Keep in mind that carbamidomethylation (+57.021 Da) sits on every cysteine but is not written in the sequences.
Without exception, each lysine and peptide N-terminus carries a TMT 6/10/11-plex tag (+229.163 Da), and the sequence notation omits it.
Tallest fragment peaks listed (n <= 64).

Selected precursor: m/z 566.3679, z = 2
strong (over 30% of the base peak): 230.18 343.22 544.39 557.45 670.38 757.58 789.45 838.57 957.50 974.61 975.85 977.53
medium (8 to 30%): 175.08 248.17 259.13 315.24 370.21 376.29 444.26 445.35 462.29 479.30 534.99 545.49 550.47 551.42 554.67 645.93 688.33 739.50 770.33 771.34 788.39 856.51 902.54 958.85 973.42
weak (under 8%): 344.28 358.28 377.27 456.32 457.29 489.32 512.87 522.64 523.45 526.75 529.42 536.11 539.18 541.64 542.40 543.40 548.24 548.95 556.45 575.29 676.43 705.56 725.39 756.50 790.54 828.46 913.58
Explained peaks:
175.08 → y1
462.29 → y4
575.29 → y5
688.33 → y6
789.45 → y7
343.22 → b1
444.26 → b2
670.38 → b4
757.58 → b5
856.51 → b6
957.50 → b7
259.13 → y2-NH3
771.34 → y7-H2O
739.50 → b5-H2O
838.57 → b6-H2O
315.24 → a1
529.42 → a3
557.45 → prec-H2O++
790.54 → y7 iso1
Peptide call: LTLLSVTR, high, 98%
Chemical formula: C48[13C]4H95N12[15N]O14; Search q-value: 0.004; Peptide ends: one end was not made by the enzyme

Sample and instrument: The biological material was derived from Homo sapiens. The sample: material: bronchoalveolar lavage fluid supernatant; mixed groups: active TB pretreatment and end of treatment in one TMT set; extract: albumin and IgG depleted, C18 StageTip fractionated peptides; fraction: fraction 9. The protein sample was treated with trypsin for digestion. The measurements used Orbitrap Fusion Lumos as the mass spectrometer and CID for fragmentation. Expect fragment mass errors of up to 0.5 m/z.